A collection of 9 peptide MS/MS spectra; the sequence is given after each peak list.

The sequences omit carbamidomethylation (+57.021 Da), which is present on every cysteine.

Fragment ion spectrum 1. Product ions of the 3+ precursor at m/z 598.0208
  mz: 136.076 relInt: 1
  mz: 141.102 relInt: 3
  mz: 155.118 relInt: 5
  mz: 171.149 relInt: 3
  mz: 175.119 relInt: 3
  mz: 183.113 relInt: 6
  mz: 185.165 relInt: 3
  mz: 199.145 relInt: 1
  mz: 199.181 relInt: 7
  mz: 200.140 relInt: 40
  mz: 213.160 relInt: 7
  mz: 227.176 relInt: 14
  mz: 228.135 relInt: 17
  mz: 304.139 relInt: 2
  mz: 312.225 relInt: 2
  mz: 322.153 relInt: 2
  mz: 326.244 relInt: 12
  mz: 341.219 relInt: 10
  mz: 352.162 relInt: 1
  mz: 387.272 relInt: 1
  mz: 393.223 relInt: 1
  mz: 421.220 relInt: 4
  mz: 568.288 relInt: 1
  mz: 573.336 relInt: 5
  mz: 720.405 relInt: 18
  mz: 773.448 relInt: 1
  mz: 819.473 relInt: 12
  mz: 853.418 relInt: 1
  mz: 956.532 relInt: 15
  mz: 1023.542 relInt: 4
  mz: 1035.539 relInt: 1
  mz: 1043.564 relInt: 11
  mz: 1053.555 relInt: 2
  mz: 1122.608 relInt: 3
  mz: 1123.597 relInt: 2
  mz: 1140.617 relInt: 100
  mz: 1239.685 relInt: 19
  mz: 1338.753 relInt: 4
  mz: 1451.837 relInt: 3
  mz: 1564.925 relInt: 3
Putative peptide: NILIVVPSHVFGEVLR, 99%
Modifications: none
Share of listed intensity explained: 93%
Bonds covered: 12 of 15
Assignments:
171.149	internal VV-CO
175.119	y1
185.165	internal IV-CO
199.145	internal VV
199.181	internal IL-CO
200.140	a2
213.160	internal IV
227.176	internal IL
228.135	b2
304.139	internal PSH-H2O
312.225	internal IVV
322.153	internal PSH
326.244	internal LIV
341.219	b3
387.272	y3
421.220	internal VPSH
568.288	internal PSHVF
573.336	y5
720.405	y6
819.473	y7
956.532	y8
1043.564	y9
1122.608	y10-H2O
1123.597	y10-NH3
1140.617	y10
1239.685	y11
1338.753	y12
1451.837	y13
1564.925	y14

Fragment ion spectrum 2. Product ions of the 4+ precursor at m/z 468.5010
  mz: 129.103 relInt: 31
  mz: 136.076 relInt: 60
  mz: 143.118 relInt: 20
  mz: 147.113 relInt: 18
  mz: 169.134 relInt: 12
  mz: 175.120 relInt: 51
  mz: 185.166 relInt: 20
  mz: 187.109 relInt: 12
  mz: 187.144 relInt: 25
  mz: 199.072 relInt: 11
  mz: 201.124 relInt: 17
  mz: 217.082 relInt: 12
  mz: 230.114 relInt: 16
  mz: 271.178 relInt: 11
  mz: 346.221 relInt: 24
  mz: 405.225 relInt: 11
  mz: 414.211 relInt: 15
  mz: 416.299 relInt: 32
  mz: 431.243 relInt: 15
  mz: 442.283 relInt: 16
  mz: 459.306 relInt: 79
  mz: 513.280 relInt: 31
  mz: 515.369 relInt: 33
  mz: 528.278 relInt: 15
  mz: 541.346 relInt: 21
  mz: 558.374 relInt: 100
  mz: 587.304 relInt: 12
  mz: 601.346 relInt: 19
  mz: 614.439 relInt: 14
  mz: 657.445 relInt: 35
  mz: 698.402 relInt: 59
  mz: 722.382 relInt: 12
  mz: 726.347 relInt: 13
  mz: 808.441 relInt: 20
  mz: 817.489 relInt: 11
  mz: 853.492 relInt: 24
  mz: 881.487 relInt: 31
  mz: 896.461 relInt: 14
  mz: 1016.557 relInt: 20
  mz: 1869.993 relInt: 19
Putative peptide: DGDKRPVIYEPGLHFK, 90%
Modifications: none
Share of listed intensity explained: 29%
Bonds covered: 5 of 15
Assignments:
129.103	y1-H2O
136.076	immonium Y
147.113	y1
201.124	y5^3
405.225	y7-H2O^2
431.243	y3
587.304	b10^2
601.346	y5
698.402	y6
853.492	a8
881.487	b8

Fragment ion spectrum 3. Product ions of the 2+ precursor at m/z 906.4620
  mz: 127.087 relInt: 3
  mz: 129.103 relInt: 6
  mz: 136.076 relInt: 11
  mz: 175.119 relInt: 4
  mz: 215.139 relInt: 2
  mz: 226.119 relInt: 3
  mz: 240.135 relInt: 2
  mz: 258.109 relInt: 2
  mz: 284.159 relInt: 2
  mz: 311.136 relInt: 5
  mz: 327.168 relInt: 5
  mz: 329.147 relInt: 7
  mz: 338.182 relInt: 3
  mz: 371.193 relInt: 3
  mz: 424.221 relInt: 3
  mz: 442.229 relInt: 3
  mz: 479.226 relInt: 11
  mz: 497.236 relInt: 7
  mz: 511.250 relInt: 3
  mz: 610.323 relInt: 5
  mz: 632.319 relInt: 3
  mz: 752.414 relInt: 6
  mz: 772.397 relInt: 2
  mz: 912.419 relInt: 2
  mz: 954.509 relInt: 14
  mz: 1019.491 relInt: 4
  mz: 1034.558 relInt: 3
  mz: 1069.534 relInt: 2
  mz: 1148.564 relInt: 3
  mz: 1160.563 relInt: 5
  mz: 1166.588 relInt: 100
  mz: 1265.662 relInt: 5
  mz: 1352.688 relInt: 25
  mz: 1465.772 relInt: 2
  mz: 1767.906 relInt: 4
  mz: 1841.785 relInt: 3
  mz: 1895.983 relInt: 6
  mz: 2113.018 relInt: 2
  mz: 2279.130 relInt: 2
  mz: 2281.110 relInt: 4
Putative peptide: ASSTISVPDTTPFVSRF, 90%
Modifications: none
Share of listed intensity explained: 59%
Bonds covered: 7 of 16
Assignments:
215.139	internal TI
284.159	internal SVP
329.147	b4-H2O
442.229	b5-H2O
752.414	y6
954.509	y8
1069.534	y9
1166.588	y10
1265.662	y11
1352.688	y12
1465.772	y13

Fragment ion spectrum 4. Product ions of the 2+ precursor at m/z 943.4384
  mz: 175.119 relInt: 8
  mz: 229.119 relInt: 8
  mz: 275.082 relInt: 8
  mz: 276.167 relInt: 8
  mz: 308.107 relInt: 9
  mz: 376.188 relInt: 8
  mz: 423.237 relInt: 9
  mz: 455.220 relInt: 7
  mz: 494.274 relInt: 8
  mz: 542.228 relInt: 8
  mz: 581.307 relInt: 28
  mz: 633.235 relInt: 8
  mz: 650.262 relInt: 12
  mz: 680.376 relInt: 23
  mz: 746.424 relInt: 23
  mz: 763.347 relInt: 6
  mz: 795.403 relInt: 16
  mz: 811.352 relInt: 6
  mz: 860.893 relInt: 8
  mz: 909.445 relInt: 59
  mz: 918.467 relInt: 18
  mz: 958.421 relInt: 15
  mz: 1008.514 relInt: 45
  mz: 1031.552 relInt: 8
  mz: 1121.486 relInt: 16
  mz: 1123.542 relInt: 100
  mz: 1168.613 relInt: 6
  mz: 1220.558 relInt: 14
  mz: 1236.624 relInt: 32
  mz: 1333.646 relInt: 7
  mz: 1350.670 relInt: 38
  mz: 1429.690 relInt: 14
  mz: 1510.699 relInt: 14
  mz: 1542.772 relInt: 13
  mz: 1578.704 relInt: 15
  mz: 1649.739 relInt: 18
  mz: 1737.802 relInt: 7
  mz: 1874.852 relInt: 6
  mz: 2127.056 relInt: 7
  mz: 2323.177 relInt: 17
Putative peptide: LDFCNLDVNDVSAFTR, 99%
Modifications: only the fixed ones
Share of listed intensity explained: 67%
Bonds covered: 14 of 15
Assignments:
175.119	y1
229.119	b2
275.082	internal CN
276.167	y2
308.107	internal FC
376.188	b3
423.237	y3
494.274	y4
581.307	y5
633.235	b5-NH3
650.262	b5
680.376	y6
763.347	b6
795.403	y7
909.445	y8
1008.514	y9
1123.542	y10
1236.624	y11
1333.646	y12-NH3
1350.670	y12
1510.699	y13

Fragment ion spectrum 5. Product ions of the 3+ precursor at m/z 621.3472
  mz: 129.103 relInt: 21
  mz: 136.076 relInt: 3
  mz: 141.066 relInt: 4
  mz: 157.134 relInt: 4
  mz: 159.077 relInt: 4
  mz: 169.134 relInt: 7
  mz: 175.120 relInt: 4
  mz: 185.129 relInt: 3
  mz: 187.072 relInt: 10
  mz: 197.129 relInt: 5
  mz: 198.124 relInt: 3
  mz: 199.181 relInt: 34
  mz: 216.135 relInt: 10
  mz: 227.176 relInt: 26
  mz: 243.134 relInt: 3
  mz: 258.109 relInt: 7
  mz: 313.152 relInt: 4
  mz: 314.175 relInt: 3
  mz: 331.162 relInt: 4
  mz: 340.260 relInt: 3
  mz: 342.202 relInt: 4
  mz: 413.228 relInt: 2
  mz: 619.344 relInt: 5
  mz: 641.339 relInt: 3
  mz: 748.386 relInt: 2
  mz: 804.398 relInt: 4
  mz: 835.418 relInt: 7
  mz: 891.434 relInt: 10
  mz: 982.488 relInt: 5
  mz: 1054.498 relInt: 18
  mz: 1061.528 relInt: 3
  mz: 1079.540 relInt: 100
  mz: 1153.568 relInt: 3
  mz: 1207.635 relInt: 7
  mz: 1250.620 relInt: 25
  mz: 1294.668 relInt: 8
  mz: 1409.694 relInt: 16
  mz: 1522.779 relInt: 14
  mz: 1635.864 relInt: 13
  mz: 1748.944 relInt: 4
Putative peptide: ILIIDSKPFSETLTER, 99%
Modifications: none
Share of listed intensity explained: 67%
Bonds covered: 12 of 15
Assignments:
175.120	y1
198.124	internal SK-H2O
199.181	a2
216.135	internal SK
227.176	b2
313.152	internal DSK-H2O
331.162	internal DSK
340.260	b3
342.202	internal IID
619.344	y5
748.386	y6
835.418	y7
982.488	y8
1061.528	y9-H2O
1079.540	y9
1207.635	y10
1294.668	y11
1409.694	y12
1522.779	y13
1635.864	y14
1748.944	y15

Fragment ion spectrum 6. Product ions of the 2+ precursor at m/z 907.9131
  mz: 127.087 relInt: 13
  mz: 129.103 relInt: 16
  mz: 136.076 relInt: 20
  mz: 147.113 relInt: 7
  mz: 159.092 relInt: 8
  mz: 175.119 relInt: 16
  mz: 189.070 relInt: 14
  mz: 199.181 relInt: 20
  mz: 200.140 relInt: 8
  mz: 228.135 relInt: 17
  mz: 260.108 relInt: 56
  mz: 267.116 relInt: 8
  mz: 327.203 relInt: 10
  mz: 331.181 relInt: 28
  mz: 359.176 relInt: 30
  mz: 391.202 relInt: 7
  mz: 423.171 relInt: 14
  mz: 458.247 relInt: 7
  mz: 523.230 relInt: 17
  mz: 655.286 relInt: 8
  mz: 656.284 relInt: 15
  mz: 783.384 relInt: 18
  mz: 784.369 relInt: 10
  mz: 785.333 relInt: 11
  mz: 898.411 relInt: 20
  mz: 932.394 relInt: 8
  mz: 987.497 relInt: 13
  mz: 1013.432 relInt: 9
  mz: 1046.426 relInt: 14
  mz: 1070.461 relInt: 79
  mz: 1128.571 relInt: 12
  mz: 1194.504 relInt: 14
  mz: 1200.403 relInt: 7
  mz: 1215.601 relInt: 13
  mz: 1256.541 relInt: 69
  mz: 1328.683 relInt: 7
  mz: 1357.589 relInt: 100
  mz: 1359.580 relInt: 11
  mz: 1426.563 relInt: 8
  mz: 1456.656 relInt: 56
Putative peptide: MGAVVTWGDDFISCTR, 99%
Modifications: only the fixed ones
Share of listed intensity explained: 68%
Bonds covered: 11 of 15
Assignments:
159.092	immonium W
175.119	y1
189.070	b2
228.135	internal GAV
260.108	b3
327.203	internal GAVV
331.181	a4
359.176	b4
458.247	b5
523.230	y4
783.384	y6
898.411	y7
1013.432	y8
1070.461	y9
1256.541	y10
1357.589	y11
1456.656	y12

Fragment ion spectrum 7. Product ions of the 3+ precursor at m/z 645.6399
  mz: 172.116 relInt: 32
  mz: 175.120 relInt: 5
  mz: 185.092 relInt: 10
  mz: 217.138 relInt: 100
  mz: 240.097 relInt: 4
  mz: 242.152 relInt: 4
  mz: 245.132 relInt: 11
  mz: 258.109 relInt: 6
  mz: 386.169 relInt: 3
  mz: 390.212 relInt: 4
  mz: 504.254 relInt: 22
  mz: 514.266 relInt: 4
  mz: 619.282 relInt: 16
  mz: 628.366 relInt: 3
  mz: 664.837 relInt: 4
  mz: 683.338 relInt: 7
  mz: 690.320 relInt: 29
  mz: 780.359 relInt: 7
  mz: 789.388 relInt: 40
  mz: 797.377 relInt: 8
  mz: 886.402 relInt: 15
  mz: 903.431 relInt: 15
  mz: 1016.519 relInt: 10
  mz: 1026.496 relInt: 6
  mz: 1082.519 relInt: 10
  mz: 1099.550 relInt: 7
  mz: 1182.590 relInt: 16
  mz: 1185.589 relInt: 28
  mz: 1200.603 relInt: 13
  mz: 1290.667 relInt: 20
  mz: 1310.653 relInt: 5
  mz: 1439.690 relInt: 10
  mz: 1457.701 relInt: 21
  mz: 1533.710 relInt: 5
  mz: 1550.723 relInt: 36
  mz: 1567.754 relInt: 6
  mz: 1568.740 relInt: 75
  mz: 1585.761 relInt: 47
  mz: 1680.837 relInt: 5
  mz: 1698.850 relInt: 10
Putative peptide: YSVGETLEEKGYTEMAK, 90%
Modifications: none
Share of listed intensity explained: 32%
Bonds covered: 4 of 16
Assignments:
619.282	b6-H2O
886.402	y16^2
1185.589	y10
1439.690	b13-H2O
1457.701	b13
1567.754	y14-H2O
1568.740	b14-H2O
1585.761	y14

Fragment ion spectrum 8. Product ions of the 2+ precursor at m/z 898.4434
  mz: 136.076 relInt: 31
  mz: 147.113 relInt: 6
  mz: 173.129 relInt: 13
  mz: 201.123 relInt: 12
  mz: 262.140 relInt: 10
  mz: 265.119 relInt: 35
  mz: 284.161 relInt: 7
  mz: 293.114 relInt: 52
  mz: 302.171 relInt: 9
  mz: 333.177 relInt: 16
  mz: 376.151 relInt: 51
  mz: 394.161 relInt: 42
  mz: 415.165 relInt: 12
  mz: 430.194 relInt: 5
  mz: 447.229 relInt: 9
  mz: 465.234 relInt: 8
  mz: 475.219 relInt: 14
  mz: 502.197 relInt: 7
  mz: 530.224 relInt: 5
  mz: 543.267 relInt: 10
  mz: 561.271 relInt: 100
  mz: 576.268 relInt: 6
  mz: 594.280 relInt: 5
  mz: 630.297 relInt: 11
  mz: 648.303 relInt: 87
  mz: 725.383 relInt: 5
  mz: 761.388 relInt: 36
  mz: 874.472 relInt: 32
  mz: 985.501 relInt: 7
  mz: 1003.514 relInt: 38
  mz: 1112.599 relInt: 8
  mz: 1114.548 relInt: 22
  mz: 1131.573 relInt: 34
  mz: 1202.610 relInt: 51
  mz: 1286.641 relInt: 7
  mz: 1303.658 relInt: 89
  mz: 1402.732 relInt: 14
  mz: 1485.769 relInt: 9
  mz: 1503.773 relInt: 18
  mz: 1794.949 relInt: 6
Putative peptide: YETVTAQELLSPMADK, 99%
Modifications: none
Share of listed intensity explained: 94%
Bonds covered: 13 of 15
Assignments:
136.076	immonium Y
147.113	y1
173.129	internal TV-CO
201.123	internal TV
262.140	y2
265.119	a2
284.161	internal TVT-H2O
293.114	b2
302.171	internal TVT
333.177	y3
376.151	b3-H2O
394.161	b3
415.165	internal PMAD
430.194	internal TAQE
475.219	b4-H2O
561.271	y5
576.268	b5-H2O
594.280	b5
630.297	y6-H2O
648.303	y6
761.388	y7
874.472	y8
985.501	y9-H2O
1003.514	y9
1114.548	y10-NH3
1131.573	y10
1202.610	y11
1286.641	y12-NH3
1303.658	y12
1402.732	y13
1485.769	y14-H2O
1503.773	y14

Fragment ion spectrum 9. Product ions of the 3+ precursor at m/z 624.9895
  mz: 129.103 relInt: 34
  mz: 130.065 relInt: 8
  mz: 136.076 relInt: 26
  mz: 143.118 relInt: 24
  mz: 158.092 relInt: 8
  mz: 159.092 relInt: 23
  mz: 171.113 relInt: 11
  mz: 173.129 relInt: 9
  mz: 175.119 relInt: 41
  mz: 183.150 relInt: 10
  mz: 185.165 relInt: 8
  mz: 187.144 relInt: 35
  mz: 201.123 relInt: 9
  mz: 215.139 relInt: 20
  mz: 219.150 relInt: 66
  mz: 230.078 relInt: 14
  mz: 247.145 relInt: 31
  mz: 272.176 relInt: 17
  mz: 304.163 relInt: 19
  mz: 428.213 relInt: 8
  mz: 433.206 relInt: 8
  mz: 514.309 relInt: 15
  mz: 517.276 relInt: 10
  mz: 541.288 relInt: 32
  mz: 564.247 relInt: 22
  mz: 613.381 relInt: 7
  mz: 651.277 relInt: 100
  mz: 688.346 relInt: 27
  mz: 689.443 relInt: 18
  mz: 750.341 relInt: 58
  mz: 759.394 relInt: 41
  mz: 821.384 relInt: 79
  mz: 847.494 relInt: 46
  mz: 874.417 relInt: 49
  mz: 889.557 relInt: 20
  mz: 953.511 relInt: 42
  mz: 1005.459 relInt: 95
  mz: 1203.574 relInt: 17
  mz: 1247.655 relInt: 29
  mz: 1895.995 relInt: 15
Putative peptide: WLEKLPDAVAVSMEER, 99%
Modifications: none
Share of listed intensity explained: 38%
Bonds covered: 9 of 15
Assignments:
158.092	y1-NH3
159.092	immonium W
175.119	y1
272.176	a2
304.163	y2
433.206	y3
564.247	y4
651.277	y5
750.341	y6
821.384	y7
953.511	b8
1203.574	y11

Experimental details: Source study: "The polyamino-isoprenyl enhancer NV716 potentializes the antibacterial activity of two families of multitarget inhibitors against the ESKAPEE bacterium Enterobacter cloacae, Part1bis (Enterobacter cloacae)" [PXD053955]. The biological source of the sample is Enterobacter cloacae. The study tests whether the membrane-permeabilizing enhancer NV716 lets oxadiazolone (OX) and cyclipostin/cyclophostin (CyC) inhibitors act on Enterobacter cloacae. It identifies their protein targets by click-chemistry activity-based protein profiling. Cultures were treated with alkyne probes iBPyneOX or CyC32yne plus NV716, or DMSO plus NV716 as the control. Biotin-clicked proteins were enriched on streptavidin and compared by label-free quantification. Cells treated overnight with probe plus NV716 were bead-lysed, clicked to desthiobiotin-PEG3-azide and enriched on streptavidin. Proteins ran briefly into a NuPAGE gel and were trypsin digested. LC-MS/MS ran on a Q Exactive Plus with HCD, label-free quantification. Digested with trypsin. The measurements were made on Q Exactive Plus. The peak lists were processed by MaxQuant, which moves fragments of known charge to their 1+ m/z.